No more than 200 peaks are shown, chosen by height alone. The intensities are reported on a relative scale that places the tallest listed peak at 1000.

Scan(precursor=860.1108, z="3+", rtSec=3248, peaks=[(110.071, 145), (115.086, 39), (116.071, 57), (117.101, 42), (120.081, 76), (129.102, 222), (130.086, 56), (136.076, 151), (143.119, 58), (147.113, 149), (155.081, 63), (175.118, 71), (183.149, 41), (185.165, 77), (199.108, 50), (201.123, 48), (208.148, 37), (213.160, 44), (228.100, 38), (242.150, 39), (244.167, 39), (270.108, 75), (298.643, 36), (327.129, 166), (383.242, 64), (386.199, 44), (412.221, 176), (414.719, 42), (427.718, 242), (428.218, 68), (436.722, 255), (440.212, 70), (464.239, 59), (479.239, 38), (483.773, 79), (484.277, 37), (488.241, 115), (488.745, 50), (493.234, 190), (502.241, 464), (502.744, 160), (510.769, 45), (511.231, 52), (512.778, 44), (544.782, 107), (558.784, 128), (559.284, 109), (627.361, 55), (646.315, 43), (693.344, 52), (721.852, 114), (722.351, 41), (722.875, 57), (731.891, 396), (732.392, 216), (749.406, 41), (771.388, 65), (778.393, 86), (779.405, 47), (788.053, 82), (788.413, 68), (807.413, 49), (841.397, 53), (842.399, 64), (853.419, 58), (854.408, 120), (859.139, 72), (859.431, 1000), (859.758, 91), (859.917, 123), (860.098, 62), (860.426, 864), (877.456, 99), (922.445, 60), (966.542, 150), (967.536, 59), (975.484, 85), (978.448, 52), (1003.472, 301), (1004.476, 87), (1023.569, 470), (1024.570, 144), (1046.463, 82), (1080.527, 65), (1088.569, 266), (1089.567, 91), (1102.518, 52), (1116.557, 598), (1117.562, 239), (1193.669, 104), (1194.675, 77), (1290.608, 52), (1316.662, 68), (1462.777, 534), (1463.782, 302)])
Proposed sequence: YGGRHTVTMIPGDGIGPELMLHVK
Estimated probability: 90%
Molecular formula: C114H184N32O32S2; Mass error: -3.5 ppm; Share of listed intensity explained: 61%; Bond coverage: 11 of 23; Measured neutral mass: 2577.311 Da
Annotation:
110.071	H immonium
129.102	y1-H2O
130.086	y1-NH3
136.076	Y immonium
147.113	y1
155.081	PG internal
201.123	TV internal
270.108	PGD internal
327.129	PGDG internal
383.242	y3
386.199	b7++
427.718	b8-H2O++
428.218	b8-H2O++ M+1
436.722	b8++
440.212	PGDGI internal
483.773	y8++
484.277	y8++ M+1
493.234	b9-H2O++
502.241	b9++
502.744	b9++ M+1
558.784	b10++
559.284	b10++ M+1
627.361	y5
693.344	b13++
721.852	b14++
722.351	b14++ M+1
722.875	y14-H2O++
731.891	y14++
732.392	y14++ M+1
771.388	b7
778.393	b15++
966.542	y8
967.536	y8 M+1
975.484	a9
1003.472	b9
1004.476	b9 M+1
1023.569	y9
1024.570	y9 M+1
1088.569	a10
1089.567	a10 M+1
1116.557	b10
1117.562	b10 M+1
1193.669	y11
1194.675	y11 M+1
1462.777	y14
1463.782	y14 M+1

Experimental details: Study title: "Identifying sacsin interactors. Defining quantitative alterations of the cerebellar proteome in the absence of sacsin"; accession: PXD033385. Species listed for the study: Homo sapiens and Mus musculus. Experimental condition: strain: C57BL/6; material: cerebellum; genotype: wild type; extract: whole tissue lysate (8 M urea); method: Orbitrap Exploris 480. Digest: trypsin. Which fragmentation method? HCD.